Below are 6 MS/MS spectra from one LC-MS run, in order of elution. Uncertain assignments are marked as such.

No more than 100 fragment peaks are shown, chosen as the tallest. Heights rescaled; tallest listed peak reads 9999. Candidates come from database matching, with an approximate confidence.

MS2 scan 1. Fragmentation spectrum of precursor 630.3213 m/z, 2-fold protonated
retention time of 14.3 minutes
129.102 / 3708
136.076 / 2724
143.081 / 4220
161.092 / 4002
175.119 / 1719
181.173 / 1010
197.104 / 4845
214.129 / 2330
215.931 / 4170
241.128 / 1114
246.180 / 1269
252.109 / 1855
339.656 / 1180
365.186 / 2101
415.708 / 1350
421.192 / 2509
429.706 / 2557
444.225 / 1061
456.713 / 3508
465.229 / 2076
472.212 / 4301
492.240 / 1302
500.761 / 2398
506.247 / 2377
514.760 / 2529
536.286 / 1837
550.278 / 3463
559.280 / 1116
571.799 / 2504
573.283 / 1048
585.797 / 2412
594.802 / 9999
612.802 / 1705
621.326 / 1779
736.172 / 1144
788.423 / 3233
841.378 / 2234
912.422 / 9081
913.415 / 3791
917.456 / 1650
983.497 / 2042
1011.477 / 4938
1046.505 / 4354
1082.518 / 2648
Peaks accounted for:
161.092	y2 +AA
788.423	y8
917.456	y9 +E
1046.505	y10 +E
214.129	b2 +GR
472.212	b4 +EE
365.186	b6²⁺ +TR
429.706	b7²⁺ +E
465.229	b8²⁺ +A
514.760	b9²⁺ +V
550.278	b10²⁺ +A
585.797	b11²⁺ +A
143.081	y2-H2O
197.104	b2-NH3
841.378	b7-NH3
421.192	b7-NH3²⁺
912.422	b8-NH3
456.713	b8-NH3²⁺
1011.477	b9-NH3
506.247	b9-NH3²⁺
1082.518	b10-NH3
Putative peptide: GREETREAVAAA
Confidence in the match: almost certain
Modified residues: none
Taxon: Aspergillus fumigatus
Order not shown by the fragments: G1-R2, T5-R6

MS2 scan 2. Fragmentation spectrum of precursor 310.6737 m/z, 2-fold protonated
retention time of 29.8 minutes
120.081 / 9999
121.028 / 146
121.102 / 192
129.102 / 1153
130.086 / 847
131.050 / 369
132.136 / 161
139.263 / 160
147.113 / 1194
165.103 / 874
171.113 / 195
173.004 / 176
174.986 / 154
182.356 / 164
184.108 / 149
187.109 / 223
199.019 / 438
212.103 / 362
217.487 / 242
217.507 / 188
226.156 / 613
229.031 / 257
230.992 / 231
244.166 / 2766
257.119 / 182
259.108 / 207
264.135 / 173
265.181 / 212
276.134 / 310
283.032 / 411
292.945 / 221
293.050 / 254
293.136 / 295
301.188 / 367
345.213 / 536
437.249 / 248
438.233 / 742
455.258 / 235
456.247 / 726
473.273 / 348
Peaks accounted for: no assignments
Putative peptide: unidentified

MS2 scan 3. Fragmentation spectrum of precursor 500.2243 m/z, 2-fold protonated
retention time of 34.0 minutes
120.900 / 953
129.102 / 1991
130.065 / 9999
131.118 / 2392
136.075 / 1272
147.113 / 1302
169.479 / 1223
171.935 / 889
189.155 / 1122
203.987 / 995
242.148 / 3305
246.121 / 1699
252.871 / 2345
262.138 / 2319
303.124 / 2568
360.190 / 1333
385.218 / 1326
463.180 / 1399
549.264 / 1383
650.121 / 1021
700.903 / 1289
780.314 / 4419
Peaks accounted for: no assignments
Putative peptide: unknown

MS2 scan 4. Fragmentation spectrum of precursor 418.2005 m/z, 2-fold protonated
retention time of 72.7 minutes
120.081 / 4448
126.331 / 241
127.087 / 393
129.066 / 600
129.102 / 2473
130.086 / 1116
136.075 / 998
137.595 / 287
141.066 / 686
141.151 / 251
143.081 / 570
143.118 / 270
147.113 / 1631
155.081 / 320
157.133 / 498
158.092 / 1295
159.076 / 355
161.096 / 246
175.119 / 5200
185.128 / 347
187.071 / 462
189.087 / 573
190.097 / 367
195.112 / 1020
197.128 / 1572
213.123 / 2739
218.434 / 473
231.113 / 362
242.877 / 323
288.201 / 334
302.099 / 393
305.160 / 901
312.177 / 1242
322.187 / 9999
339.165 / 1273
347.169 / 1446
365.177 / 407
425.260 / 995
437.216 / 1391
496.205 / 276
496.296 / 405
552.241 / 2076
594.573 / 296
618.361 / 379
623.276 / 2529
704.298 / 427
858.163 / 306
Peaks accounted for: no assignments
Putative peptide: unidentified

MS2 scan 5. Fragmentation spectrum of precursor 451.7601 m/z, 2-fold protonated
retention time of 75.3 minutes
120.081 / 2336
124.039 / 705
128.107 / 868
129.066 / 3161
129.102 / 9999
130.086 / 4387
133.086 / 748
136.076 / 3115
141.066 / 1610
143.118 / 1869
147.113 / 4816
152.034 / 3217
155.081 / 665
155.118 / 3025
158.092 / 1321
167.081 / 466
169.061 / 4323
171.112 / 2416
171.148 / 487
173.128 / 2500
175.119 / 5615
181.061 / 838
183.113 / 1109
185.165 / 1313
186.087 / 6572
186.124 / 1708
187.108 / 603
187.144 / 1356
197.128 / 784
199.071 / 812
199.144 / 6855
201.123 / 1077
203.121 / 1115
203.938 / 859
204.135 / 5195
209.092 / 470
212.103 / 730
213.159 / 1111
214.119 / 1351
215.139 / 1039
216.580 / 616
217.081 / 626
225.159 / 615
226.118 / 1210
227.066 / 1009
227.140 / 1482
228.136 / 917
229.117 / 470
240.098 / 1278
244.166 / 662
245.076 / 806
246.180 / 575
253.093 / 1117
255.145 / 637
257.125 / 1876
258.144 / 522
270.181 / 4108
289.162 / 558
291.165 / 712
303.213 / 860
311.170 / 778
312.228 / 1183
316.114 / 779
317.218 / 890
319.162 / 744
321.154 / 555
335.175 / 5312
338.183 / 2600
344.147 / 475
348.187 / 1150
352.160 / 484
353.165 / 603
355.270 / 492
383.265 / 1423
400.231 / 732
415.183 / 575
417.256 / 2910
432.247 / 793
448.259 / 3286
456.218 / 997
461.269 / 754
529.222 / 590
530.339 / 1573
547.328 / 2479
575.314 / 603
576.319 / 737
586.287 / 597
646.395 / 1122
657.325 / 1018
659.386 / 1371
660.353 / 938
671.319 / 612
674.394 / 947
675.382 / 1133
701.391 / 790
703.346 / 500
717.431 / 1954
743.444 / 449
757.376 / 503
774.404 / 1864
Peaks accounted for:
147.113	y1 +K
204.135	y2 +G
335.175	y3 +M
448.259	y4 +L
547.328	y5 +V
646.395	y6 +V
717.431	y7 +A
186.087	b2 +GQ
257.125	b3 +A
129.102	y1-H2O
130.086	y1-NH3
186.124	y2-H2O
187.108	y2-NH3
169.061	b2-NH3
240.098	b3-NH3
338.183	b4-H2O
158.092	a2
270.181	int AVV
312.228	int VVL
383.265	int AVVL
Putative peptide: GQAVVLMGK
Confidence in the match: almost certain
Modified residues: none
Taxon: Aspergillus fumigatus
Order not shown by the fragments: G1-Q2

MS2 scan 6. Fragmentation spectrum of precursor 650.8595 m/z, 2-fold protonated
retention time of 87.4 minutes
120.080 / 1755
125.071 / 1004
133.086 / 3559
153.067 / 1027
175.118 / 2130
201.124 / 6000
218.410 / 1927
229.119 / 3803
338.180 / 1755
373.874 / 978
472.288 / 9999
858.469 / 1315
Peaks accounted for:
175.118	y1 +R
472.288	y4 +PSI
858.469	y8
229.119	b2 +DL
201.124	a2
Putative peptide: DLLTGTIDPSIR
Confidence in the match: highly likely
Modified residues: none
Taxon: Aspergillus fumigatus
Order not shown by the fragments: D1-L2, L3-T4, G5-D8, P9-I11

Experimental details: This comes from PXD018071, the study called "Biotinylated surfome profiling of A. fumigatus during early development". The sample comes from Aspergillus fumigatus CEA10. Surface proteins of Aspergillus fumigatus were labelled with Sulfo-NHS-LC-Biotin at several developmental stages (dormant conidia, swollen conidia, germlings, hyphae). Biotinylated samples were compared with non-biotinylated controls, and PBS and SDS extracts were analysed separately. Sample details: strain: CEA10; extract: SDS buffer extract. Enzyme used for proteolysis: trypsin. MS instrument: Q Exactive HF.